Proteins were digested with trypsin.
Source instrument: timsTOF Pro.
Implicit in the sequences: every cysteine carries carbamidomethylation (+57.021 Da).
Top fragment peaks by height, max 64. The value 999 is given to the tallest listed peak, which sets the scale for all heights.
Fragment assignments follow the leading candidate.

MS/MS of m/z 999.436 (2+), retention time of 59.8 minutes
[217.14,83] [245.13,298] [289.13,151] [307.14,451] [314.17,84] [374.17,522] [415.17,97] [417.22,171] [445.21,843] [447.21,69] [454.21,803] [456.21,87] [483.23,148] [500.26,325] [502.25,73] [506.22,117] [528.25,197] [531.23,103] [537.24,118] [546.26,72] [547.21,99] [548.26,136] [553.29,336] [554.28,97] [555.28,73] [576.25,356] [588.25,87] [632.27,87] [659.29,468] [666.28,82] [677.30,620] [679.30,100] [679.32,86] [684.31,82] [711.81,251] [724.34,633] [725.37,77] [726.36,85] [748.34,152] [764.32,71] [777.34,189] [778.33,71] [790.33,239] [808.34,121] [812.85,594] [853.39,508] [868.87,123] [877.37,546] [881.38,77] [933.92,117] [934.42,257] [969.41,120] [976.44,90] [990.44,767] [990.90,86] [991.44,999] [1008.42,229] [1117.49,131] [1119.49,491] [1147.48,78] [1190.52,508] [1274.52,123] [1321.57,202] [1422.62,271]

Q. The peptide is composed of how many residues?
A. 17 residues.

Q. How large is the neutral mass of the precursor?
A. Evaluating 2 × (m/z − 1.00728) gives 1996.857 Da.

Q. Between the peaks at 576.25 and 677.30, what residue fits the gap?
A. The observed gap, 101.05, agrees with the residue mass of threonine (T), 101.05.

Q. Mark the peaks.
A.
307.14 → y2+ +CK
454.21 → y3+ +F
553.29 → y4+ +V
724.34 → y6+ +GN
853.39 → y7+ +E
990.44 → y8+ +H
1119.49 → y9+ +E
1190.52 → y10+ +A
1321.57 → y11+ +M
1422.62 → y12+ +T
711.81 → y12++
777.34 → y13++ +M
812.85 → y14++ +A
877.37 → y15++ +E
933.92 → y16++ +L
245.13 → b2+ +ML
374.17 → b3+ +E
445.21 → b4+ +A
576.25 → b5+ +M
677.30 → b6+ +T
808.34 → b7+ +M
1008.42 → b9+ +AE
1274.52 → b11+ +HE
666.28 → b12++ +G
289.13 → y2-H2O+
868.87 → y15-NH3++
659.29 → b6-H2O+
790.33 → b7-H2O+
764.32 → b14-NH3++
217.14 → a2+
417.22 → a4+
548.26 → a5+
990.90 → parent-NH3++
314.17 → LEA internal
934.42 → y16++ M+1

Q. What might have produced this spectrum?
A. MLEAMTMAEHEGNVFCK, 99%

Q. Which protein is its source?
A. LIM zinc-binding domain-containing protein (EDS130_LOCUS9496, A0A813Z8G7, Adineta ricciae), residues 79 to 95; number of other genes with the same peptide: 3.